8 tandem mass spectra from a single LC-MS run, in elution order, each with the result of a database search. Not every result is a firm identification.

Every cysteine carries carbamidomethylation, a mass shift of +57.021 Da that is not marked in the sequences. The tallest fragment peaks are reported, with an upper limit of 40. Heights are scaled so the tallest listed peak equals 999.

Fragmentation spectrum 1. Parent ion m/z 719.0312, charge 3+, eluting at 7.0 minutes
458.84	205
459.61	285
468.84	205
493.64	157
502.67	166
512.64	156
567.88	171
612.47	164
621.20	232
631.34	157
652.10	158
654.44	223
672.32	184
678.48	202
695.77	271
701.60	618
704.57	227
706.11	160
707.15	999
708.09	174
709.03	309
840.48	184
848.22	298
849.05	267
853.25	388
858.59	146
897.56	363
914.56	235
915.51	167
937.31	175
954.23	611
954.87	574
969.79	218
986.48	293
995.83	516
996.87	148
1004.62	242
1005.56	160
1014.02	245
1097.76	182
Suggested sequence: NTNRPAQATSQAGQ(+0.98)NRPNTK - 25% or NTNRPAQATSQAGQN(+0.98)RPNTK - 20% or NTNRPAQATSQAGQNRPN(+0.98)TK - 10% or NTNRPAQATSQAGQNRPNTK picked at isotope +1 - 5%
Peak labels for the leading candidate:
mz,ion
621.20,b12(2+)
652.10,y12(2+)
654.44,b6
853.25,b8
858.59,y7
897.56,b17(2+)
954.87,b18(2+)
986.48,y9

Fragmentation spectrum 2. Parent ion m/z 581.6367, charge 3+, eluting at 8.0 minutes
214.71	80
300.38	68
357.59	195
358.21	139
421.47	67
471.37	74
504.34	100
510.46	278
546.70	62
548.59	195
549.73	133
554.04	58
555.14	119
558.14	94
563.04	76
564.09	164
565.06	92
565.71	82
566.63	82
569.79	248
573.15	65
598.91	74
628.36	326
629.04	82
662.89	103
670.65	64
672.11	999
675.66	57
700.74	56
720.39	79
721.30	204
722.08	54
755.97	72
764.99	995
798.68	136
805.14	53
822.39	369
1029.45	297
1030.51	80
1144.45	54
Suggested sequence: VDSVSPNKSN(+0.98)DKPVQK - 65% or VDSVSPN(+0.98)KSNDKPVQK - 30%
Positional isomers that this scan does not fully resolve.
Peak labels for the leading candidate:
mz,ion
357.59,y6(2+)
471.37,y4
510.46,y14(3+)
548.59,y15(3+)
573.15,b11(2+)
628.36,y11(2+)
662.89,y12-H2O(2+)
672.11,y12(2+)
721.30,y13(2+)
755.97,y14-H2O(2+)
764.99,y14(2+)
798.68,b15(2+)
822.39,y15(2+)
1029.45,b10
1030.51,b10 13C
1144.45,b11

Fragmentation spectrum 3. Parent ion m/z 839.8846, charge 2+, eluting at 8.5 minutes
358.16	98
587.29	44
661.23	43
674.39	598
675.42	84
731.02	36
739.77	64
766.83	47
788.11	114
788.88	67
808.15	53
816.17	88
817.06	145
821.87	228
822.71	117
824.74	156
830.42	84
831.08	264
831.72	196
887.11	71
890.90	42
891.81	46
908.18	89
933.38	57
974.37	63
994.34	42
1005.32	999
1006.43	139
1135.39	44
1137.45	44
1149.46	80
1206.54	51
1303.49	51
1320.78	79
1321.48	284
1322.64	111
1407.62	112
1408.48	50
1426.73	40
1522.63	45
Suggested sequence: SNRPSYGQN(+0.98)SGGSNPR - 95%
Cleavages seen: 7 of 15
Peak labels:
mz,ion
358.16,b3
587.29,y6
661.23,y13(2+)
674.39,y7
675.42,y7 13C
831.08,precursor-H2O(2+)
831.72,precursor-NH3(2+)
974.37,y10
1005.32,b9
1006.43,b9 13C
1137.45,y11
1149.46,b11
1303.49,y13-H2O
1321.48,y13
1322.64,y13 13C
1407.62,b14
1408.48,b14 13C

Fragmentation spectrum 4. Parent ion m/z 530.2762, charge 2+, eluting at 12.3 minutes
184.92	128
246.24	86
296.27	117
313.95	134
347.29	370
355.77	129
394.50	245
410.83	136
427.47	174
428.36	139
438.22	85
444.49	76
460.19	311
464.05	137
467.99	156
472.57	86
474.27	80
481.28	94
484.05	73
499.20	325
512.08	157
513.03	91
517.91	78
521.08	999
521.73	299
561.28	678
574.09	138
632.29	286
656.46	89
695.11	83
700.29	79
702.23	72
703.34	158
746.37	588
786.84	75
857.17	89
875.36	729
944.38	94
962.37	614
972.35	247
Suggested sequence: PSENATLTAR - 99%
Cleavages seen: 8 of 9
Peak labels:
mz,ion
184.92,b2
246.24,y2
313.95,b3
347.29,y3
438.22,y8(2+)
460.19,y4
499.20,b5
521.08,precursor-H2O(2+)
561.28,y5
632.29,y6
746.37,y7
875.36,y8
944.38,y9-H2O
962.37,y9

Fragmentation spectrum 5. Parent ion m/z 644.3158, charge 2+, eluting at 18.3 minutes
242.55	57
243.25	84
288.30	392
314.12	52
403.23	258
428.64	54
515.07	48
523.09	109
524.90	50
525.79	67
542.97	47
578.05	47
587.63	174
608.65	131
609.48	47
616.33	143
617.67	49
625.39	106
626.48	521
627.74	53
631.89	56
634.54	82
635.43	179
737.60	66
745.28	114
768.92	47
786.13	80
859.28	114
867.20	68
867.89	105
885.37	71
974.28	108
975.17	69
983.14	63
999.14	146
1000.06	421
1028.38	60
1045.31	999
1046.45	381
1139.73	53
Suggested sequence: IQ(+0.98)ADNENVDIR - 95%
Cleavages seen: 9 of 10
Peak labels:
mz,ion
243.25,b2
288.30,y2
314.12,b3
403.23,y3
515.07,a5
523.09,y9(2+)
542.97,b5
587.63,y10(2+)
616.33,y5
635.43,precursor-H2O(2+)
745.28,y6
786.13,b7
859.28,y7
867.20,b8-H2O
885.37,b8
974.28,y8
975.17,y8 13C
1000.06,b9
1028.38,y9-NH3
1045.31,y9
1046.45,y9 13C

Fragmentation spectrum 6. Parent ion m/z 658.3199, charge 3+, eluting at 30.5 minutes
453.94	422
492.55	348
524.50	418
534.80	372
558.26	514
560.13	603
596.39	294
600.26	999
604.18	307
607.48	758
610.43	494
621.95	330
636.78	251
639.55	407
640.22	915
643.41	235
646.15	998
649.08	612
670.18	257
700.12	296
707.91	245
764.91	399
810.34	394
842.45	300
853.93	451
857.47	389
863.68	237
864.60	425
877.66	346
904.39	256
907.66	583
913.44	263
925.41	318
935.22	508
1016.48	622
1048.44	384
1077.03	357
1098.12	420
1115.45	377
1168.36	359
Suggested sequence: MM(+31.99)ATGIAGIGLATDSM(+15.99)SAVK - 20% or M(+31.99)MATGIAGIGLATDSM(+15.99)SAVK - 15%
Positional isomers that this scan does not fully resolve.
Peak labels for the leading candidate:
mz,ion
524.50,b11(2+)
560.13,b12(2+)
707.91,b7
864.60,b18(2+)
925.41,y9
935.22,b10
1048.44,b11

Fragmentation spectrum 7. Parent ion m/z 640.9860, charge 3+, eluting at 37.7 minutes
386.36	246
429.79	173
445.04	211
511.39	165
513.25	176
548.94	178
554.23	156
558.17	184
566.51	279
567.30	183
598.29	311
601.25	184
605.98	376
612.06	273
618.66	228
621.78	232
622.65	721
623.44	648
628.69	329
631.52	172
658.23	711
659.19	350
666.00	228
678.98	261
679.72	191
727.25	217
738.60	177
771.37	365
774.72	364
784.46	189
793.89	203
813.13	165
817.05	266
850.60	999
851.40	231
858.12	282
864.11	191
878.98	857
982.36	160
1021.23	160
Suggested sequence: YGNNDDRADQ(+0.98)IGIDLLK - 65% or YGNNDDRADQIGIDLLK picked at isotope +1 - 15% or YGNN(+0.98)DDRADQIGIDLLK - 10%
Peak labels for the leading candidate:
mz,ion
386.36,y7(2+)
511.39,b9(2+)
601.25,y5
621.78,y11(2+)
658.23,y6
659.19,y6 13C
678.98,b6
679.72,y12(2+)
771.37,y7
774.72,b14(2+)
793.89,y14(2+)
850.60,y15(2+)
878.98,b16-H2O(2+) or y16(2+)
1021.23,b9

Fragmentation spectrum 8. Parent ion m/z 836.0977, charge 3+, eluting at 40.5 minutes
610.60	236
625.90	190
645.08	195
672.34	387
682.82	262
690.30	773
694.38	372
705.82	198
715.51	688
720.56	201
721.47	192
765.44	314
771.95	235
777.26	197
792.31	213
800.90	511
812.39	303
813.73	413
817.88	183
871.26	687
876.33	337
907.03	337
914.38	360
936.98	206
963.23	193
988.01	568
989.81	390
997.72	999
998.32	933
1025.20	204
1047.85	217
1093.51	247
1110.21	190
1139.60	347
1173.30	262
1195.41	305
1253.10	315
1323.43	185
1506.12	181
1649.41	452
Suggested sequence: DILAVPYDTAQVGYNNGVVNN(+0.98)LR - 10% or DILAVPYDTAQVGYNNGVVN(+0.98)NLR - 10% or DILAVPYDTAQVGYNN(+0.98)GVVNNLR - 10%
Positional isomers that this scan does not fully resolve.
Peak labels for the leading candidate:
mz,ion
610.60,y11(2+)
672.34,b13(2+)
771.95,y7 or b7
936.98,b18-H2O(2+) or b18-NH3(2+)
988.01,b9
997.72,y18(2+)
1047.85,y19(2+)
1110.21,b21(2+)
1139.60,y21(2+)

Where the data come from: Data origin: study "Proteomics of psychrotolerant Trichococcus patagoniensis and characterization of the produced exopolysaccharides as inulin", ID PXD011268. The biological source of the sample is Trichococcus patagoniensis. Cells lysed by French press; 40 µg protein run briefly on SDS gel, Coomassie stained, reduced and carbamidomethylated, cut into 4 slices, in-gel trypsin digestion; nanoLC–LTQ-Orbitrap XL MS/MS. Sample conditions: strain: DSM 18806T; material: cells; treatment: growth at 0 °C; extract: French press lysate, in-gel tryptic digest; fraction: gel slice a. enzyme=trypsin. Which fragmentation method? CID. MS2 resolution: low (0.5 m/z tolerance).